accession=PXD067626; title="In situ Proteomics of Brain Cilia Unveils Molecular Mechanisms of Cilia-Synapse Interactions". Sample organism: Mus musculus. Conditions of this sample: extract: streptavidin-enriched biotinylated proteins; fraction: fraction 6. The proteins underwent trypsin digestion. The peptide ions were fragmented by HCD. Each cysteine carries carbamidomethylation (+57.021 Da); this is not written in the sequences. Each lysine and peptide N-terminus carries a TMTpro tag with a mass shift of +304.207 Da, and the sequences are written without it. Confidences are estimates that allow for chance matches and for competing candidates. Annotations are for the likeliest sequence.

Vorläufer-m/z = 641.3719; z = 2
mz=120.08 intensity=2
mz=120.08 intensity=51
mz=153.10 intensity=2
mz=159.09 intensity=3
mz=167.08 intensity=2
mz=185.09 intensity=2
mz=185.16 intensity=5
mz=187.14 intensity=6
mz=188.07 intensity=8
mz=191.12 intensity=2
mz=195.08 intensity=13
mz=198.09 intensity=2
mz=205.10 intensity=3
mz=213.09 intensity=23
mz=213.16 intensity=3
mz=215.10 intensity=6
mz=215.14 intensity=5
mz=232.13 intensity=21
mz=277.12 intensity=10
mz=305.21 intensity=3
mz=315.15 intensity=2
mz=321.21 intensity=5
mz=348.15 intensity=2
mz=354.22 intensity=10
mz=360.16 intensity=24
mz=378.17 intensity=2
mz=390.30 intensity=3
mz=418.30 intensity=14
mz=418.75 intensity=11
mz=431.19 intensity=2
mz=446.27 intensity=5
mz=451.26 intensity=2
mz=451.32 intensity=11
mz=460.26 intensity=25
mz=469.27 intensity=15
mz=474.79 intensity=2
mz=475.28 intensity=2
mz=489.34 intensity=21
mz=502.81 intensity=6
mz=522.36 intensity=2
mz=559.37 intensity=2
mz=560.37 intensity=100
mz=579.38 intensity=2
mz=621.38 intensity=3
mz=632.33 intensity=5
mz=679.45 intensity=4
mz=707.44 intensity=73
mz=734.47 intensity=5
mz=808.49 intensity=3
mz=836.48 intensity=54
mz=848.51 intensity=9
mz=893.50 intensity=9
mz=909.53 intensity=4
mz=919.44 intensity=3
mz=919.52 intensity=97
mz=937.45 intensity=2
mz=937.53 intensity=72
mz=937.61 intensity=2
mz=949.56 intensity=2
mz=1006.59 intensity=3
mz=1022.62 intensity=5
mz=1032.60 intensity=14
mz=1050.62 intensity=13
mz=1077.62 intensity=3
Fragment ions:
232.13 → y(2) +VN
418.30 → b(1) +L
489.34 → b(2) +A
560.37 → b(3) +A
707.44 → b(4) +F
836.48 → b(5) +E
937.53 → b(6) +T
1050.62 → b(7) +L
215.10 → y(2)-NH3
919.52 → b(6)-H2O
1032.60 → b(7)-H2O
390.30 → a(1)
679.45 → a(4)
808.49 → a(5)
909.53 → a(6)
1022.62 → a(7)
185.16 → internal LV-CO
187.14 → internal TL-CO
213.16 → internal LV
215.14 → internal TL
277.12 → internal FE
348.15 → internal AFE
360.16 → internal FET-H2O
378.17 → internal FET
120.08 → imm. F
305.21 → whole tag
Top candidate: LAAFETLVN [near certain, 99%]
Error: -0.7 ppm; Backbone bonds with an ion: 7 of 8; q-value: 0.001; From protein: Serine/threonine-protein phosphatase 4 regulatory subunit 4 (Ppp4r4, Q8C0Y0); Location: 271-279; Species: Mus musculus; Termini: one end was not made by the enzyme